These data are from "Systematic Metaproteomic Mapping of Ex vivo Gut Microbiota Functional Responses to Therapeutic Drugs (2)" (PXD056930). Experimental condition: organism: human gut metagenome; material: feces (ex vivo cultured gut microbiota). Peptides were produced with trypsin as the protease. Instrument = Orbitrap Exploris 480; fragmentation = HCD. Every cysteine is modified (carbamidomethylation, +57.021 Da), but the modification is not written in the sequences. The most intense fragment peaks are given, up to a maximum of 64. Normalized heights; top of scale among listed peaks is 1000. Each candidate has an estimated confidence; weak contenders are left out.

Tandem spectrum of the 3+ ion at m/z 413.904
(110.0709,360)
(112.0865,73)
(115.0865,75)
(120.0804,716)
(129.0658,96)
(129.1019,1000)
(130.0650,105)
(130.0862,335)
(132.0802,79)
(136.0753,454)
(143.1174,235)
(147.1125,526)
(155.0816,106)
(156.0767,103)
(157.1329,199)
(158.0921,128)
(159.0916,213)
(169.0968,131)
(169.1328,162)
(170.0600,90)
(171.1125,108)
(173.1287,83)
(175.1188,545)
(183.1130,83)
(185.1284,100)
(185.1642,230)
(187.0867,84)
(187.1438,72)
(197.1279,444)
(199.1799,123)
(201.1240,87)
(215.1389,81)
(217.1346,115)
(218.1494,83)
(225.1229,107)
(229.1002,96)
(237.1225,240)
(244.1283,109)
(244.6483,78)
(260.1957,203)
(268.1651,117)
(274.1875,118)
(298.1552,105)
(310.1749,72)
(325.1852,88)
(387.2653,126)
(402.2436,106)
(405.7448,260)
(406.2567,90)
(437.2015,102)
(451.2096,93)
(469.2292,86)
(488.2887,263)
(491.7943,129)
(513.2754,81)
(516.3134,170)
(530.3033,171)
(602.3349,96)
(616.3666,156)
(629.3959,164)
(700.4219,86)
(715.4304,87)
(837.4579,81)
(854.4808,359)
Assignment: AWKPNIQQVR
P(correct): 99%
Modifications: none
Cleavages seen: 6 of 9
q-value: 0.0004
Observed mass: 1238.690 Da
Labelled peaks:
(110.0709,360) <?>
(112.0865,73) <immonium R-NH3>
(115.0865,75) <?>
(120.0804,716) <?>
(129.0658,96) <?>
(129.1019,1000) <?>
(130.0650,105) <?>
(130.0862,335) <?>
(132.0802,79) <?>
(136.0753,454) <?>
(143.1174,235) <?>
(147.1125,526) <?>
(155.0816,106) <?>
(156.0767,103) <?>
(157.1329,199) <?>
(158.0921,128) <y1-NH3>
(159.0916,213) <immonium W>
(169.0968,131) <?>
(169.1328,162) <?>
(170.0600,90) <?>
(171.1125,108) <?>
(173.1287,83) <?>
(175.1188,545) <y1>
(183.1130,83) <?>
(185.1284,100) <?>
(185.1642,230) <?>
(187.0867,84) <?>
(187.1438,72) <?>
(197.1279,444) <?>
(199.1799,123) <?>
(201.1240,87) <?>
(215.1389,81) <?>
(217.1346,115) <?>
(218.1494,83) <?>
(225.1229,107) <?>
(229.1002,96) <?>
(237.1225,240) <?>
(244.1283,109) <?>
(244.6483,78) <?>
(260.1957,203) <?>
(268.1651,117) <?>
(274.1875,118) <y2>
(298.1552,105) <?>
(310.1749,72) <?>
(325.1852,88) <?>
(387.2653,126) <?>
(402.2436,106) <y3>
(405.7448,260) <?>
(406.2567,90) <?>
(437.2015,102) <?>
(451.2096,93) <?>
(469.2292,86) <?>
(488.2887,263) <?>
(491.7943,129) <y8++>
(513.2754,81) <y4-NH3>
(516.3134,170) <?>
(530.3033,171) <y4>
(602.3349,96) <?>
(616.3666,156) <?>
(629.3959,164) <?>
(700.4219,86) <?>
(715.4304,87) <?>
(837.4579,81) <y7-NH3>
(854.4808,359) <y7>